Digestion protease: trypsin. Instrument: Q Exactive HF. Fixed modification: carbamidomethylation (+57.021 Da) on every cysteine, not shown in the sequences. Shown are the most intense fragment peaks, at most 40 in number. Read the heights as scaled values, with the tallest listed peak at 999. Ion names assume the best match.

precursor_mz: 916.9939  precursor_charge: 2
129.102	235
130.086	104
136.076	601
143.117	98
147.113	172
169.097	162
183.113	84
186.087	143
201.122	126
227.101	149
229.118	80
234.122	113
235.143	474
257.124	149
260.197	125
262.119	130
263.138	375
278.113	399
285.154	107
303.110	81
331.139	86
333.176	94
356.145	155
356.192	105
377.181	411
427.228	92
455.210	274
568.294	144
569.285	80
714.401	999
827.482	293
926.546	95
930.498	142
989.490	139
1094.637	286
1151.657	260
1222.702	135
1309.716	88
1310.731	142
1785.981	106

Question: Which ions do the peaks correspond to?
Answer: [(147.113, "y1 +K"), (260.197, "y2 +L"), (714.401, "y6"), (827.482, "y7 +L"), (926.546, "y8 +V"), (1094.637, "y10 +PA"), (1151.657, "y11 +G"), (1222.702, "y12 +A"), (1309.716, "y13 +S"), (263.138, "b2 +VY"), (377.181, "b3 +N"), (129.102, "y1-H2O"), (130.086, "y1-NH3"), (235.143, "a2"), (169.097, "int(PA)"), (201.122, "int(EV-CO)"), (227.101, "int(PE)"), (229.118, "int(EV)"), (234.122, "int(NF-CO)"), (262.119, "int(NF)"), (278.113, "int(YN)"), (356.145, "int(PEE)"), (455.210, "int(PEEV)"), (568.294, "int(PEEVL)"), (136.076, "imm. Y"), (1310.731, "y13+i")]

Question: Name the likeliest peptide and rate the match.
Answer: VYNFSAGPAVLPEEVLK
Est. probability: 99%

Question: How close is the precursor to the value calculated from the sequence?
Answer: From the calculated m/z, 916.9933, an error of +0.7 ppm follows.

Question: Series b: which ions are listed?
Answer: b2 and b3.

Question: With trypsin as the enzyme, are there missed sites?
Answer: It has none.